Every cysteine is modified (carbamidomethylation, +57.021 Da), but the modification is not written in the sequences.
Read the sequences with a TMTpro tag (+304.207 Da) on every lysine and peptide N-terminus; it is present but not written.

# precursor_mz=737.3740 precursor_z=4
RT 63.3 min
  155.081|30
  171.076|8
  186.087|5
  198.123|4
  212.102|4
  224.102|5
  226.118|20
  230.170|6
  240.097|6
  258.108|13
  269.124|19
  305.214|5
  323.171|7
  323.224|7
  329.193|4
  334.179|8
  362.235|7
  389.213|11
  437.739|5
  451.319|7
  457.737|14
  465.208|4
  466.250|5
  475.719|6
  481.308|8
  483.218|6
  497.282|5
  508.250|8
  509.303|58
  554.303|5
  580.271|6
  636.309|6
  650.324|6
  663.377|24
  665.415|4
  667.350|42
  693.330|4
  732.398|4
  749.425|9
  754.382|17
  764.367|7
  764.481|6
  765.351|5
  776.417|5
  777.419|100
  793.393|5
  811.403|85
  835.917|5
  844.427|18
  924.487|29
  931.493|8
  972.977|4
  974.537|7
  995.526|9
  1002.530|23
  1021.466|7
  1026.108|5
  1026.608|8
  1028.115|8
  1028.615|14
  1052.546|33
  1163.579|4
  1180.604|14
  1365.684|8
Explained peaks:
internal PG: 155.081
internal P(ox)G: 171.076
internal GQ: 186.087
internal NP: 212.102
internal PGA: 226.118
internal P(ox)GS-H2O: 240.097
internal P(ox)GS: 258.108
internal PGN: 269.124
intact tag: 305.214
internal PGPA: 323.171
y3: 329.193
y7²⁺: 334.179
b1: 362.235
a2: 481.308
internal PGAP(ox)GS: 483.218
y5: 497.282
internal PGPAGQ: 508.250
b2: 509.303
y6: 554.303
y7-NH3: 650.324
b4: 663.377
y7: 667.350
a5: 749.425
y8: 754.382
b5: 777.419
y9-H2O: 793.393
y9: 811.403
y19-NH3²⁺: 835.917
y19²⁺: 844.427
y10: 924.487
b7: 931.493
y22²⁺: 972.977
a8: 974.537
y11: 995.526
b8: 1002.530
y12: 1052.546
y13-NH3: 1163.579
y13: 1180.604
y15: 1365.684
Possible sequences: {"GFPGNPGAP(ox)GSPGPAGQQGAIGSP(ox)GPAGPR": "favoured", "GFPGNPGAPGSP(ox)GPAGQQGAIGSP(ox)GPAGPR": "outside chance"}
Same sequence; the site is what is uncertain.

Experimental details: The sample derives from Homo sapiens. The protein sample was treated with trypsin for digestion. The instrument in this experiment was Orbitrap Exploris 480; ions were fragmented by HCD.